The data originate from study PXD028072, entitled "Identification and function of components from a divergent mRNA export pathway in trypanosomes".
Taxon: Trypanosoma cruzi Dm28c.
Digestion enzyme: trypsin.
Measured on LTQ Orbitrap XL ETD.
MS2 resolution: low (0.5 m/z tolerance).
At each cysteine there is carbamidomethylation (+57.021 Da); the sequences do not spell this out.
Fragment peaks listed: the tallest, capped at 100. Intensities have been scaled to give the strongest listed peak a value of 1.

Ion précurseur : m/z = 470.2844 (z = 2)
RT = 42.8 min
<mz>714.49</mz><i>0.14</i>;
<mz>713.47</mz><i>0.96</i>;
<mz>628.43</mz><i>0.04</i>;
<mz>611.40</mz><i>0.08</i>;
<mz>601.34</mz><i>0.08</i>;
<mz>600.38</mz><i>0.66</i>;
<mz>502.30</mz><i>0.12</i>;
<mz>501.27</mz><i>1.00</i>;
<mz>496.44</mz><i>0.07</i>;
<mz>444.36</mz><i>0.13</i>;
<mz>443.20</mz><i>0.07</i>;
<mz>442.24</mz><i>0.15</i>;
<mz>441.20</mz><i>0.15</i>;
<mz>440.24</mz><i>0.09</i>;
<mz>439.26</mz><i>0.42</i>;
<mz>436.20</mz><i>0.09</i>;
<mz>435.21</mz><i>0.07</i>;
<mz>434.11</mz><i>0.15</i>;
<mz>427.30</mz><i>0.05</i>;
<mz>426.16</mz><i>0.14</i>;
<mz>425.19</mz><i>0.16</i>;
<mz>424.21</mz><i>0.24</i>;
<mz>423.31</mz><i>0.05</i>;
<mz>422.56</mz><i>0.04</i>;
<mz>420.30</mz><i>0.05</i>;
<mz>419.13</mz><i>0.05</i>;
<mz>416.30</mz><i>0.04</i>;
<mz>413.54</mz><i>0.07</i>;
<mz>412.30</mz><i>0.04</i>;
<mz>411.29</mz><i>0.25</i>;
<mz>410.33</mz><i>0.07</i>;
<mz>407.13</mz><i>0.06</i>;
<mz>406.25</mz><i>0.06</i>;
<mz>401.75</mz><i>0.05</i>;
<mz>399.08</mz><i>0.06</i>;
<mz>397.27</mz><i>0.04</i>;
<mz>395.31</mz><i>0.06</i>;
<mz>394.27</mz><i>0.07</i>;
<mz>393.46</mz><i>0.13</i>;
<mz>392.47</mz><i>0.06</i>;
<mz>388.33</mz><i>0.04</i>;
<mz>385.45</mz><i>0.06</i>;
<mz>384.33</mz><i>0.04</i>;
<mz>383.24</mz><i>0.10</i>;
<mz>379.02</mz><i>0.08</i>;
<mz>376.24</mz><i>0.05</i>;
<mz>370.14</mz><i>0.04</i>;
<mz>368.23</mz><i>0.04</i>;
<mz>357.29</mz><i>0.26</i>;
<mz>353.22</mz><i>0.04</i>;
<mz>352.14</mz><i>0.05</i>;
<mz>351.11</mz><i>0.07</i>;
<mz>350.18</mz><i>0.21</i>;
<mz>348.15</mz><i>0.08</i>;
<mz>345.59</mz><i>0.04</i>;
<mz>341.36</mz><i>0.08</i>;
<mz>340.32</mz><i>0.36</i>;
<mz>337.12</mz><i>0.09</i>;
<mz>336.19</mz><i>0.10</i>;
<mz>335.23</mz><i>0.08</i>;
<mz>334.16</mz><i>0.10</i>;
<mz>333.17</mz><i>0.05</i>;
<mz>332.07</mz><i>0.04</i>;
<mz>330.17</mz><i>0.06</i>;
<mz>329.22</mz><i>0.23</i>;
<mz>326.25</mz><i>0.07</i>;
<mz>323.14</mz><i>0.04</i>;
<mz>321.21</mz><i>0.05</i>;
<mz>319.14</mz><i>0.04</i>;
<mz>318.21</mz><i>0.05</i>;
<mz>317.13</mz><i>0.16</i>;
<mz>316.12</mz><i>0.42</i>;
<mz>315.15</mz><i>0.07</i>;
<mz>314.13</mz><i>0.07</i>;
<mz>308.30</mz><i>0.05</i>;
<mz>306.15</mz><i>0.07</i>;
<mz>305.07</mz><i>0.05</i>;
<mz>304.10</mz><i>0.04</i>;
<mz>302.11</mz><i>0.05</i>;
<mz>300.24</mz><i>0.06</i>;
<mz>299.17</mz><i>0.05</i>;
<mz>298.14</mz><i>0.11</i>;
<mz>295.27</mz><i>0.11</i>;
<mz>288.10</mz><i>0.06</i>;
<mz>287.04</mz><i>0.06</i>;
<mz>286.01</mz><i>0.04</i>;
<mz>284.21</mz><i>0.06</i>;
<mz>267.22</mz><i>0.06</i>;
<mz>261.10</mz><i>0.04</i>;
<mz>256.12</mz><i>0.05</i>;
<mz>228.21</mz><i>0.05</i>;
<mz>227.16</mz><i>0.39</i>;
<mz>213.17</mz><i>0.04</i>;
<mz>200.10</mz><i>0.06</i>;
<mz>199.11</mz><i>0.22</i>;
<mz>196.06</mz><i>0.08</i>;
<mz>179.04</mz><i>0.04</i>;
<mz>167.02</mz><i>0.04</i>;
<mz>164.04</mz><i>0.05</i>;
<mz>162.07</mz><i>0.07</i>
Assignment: ILLVGDPGR
ID confidence: confident
Other contenders: -
Mods: none | Calculated mass: 938.5549 Da | Matched intensity: 43% | Backbone bonds with an ion: 5 of 8 | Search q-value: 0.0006 | Protein's organism: Trypanosoma cruzi | Measured neutral mass: 938.554 Da | Stretches of unproven order: P7-R9
Assignments:
ion	m/z
y3	329.22
y4	444.36
y5	501.27
y6	600.38
y7	713.47
y7 2+	357.29
b2	227.16
b3	340.32
b4	439.26
b5	496.44
b6	611.40
b4 isotope	440.24
y5 isotope	502.30
y6 isotope	601.34
y7 isotope	714.49